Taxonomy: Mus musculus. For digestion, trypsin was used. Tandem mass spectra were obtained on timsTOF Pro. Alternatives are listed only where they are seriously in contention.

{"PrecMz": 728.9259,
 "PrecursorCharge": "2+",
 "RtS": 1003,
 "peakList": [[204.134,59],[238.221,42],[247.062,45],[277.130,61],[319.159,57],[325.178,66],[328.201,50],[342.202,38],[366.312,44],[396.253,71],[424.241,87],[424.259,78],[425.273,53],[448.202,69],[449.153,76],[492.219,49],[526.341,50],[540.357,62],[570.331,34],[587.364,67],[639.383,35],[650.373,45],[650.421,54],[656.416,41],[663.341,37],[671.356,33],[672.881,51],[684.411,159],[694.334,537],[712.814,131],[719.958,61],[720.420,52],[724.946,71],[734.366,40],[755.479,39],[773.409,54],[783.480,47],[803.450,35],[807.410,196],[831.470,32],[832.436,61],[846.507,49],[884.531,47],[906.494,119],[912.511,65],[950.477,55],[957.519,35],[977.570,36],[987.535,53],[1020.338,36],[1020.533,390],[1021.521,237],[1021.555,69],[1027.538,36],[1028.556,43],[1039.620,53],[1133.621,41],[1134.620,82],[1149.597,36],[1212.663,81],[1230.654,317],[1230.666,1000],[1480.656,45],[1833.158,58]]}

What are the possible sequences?
LIPLNVLFVEDGK (0.99)

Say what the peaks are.
y2+	204.134
y3+	319.159
y4+	448.202
y6+	694.334
y8+	906.494
y9+	1020.533
y10+	1133.621
y11+	1230.666
b6+	650.421
y11-H2O+	1212.663